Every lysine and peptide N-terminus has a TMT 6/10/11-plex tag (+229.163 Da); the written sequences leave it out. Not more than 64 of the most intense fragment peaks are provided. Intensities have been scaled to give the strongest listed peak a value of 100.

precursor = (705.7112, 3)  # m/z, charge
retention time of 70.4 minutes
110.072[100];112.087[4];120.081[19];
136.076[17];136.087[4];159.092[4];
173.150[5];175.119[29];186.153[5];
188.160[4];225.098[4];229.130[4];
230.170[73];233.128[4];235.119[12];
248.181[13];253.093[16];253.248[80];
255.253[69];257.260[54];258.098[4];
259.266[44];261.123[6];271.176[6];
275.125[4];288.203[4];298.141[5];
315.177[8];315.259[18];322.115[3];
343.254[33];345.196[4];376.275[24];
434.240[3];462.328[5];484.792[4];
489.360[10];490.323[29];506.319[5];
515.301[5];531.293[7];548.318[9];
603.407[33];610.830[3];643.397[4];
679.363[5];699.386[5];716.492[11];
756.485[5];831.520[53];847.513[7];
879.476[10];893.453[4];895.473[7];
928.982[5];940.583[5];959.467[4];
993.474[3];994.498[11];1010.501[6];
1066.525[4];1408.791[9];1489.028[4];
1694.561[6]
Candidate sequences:
* LFLLDHHDSIM[Oxidation]PYLR (0.80)
* LFILDHHDSLM[Oxidation]PYLR (0.20)
Fragment annotation, assuming the first:
110.072[100] [immonium H];112.087[4] [immonium R-NH3];120.081[19] [immonium F];
136.076[17] [immonium Y];136.087[4] [none];159.092[4] [none];
173.150[5] [none];175.119[29] [y1];186.153[5] [none];
188.160[4] [none];225.098[4] [internal DH-CO];229.130[4] [none];
230.170[73] [tag ion];233.128[4] [internal PY-CO];235.119[12] [none];
248.181[13] [none];253.093[16] [internal DH];253.248[80] [none];
255.253[69] [none];257.260[54] [none];258.098[4] [none];
259.266[44] [none];261.123[6] [internal PY];271.176[6] [y2-NH3];
275.125[4] [internal HH];288.203[4] [y2];298.141[5] [none];
315.177[8] [none];315.259[18] [a1];322.115[3] [none];
343.254[33] [b1];345.196[4] [none];376.275[24] [none];
434.240[3] [y3-NH3];462.328[5] [a2];484.792[4] [b6++];
489.360[10] [none];490.323[29] [b2];506.319[5] [none];
515.301[5] [none];531.293[7] [y4-NH3];548.318[9] [y4];
603.407[33] [b3];610.830[3] [b8++];643.397[4] [none];
679.363[5] [none];699.386[5] [none];716.492[11] [b4];
756.485[5] [none];831.520[53] [b5];847.513[7] [none];
879.476[10] [none];893.453[4] [none];895.473[7] [y7];
928.982[5] [none];940.583[5] [none];959.467[4] [none];
993.474[3] [y8-NH3];994.498[11] [none];1010.501[6] [y8];
1066.525[4] [none];1408.791[9] [none];1489.028[4] [none];
1694.561[6] [none]

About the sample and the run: Sampled organism(s): Lathyrus oleraceus subsp. oleraceus. The sample: material: seed protein isolate. The proteins underwent trypsin digestion. Source instrument: Q Exactive.